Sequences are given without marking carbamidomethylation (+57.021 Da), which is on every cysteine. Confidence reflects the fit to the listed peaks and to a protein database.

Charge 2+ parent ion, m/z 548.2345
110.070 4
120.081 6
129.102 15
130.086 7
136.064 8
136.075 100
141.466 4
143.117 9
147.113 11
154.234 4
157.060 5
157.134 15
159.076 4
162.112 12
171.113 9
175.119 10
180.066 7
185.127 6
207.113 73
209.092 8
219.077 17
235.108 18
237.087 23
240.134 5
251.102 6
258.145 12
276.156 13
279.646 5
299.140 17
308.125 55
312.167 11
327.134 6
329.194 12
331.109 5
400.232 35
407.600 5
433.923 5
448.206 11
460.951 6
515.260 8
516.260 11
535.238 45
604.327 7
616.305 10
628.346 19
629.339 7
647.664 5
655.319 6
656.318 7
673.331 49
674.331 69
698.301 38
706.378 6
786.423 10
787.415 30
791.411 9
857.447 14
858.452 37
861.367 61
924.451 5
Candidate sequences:
#1 AYYYSGDEK (confidence 0.99)
PTMs: none | Molecular formula: C50H66N10O18 | Theoretical neutral mass: 1094.4557 Da | Error: -1.1 ppm | Matched intensity: 44% | Precursor neutral mass: 1094.454 Da | Order taken from the database: A1-Y2, G6-D7
Marked peaks: 136.075 (imm. Y), 207.113 (a2), 861.367 (y7), 308.125 (int YSG), 535.238 (y5), 698.301 (y6), 235.108 (b2), 129.102 (y1-18), 276.156 (y2), 258.145 (y2-18), 147.113 (y1), 448.206 (y4), 130.086 (y1-17)

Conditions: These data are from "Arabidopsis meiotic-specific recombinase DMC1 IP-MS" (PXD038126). Species of origin: Arabidopsis thaliana. Sample details: treatment: anti-FLAG immunoprecipitation. enzyme=trypsin. The peptide ions were fragmented by HCD; the mass spectrometer was Orbitrap Fusion Lumos.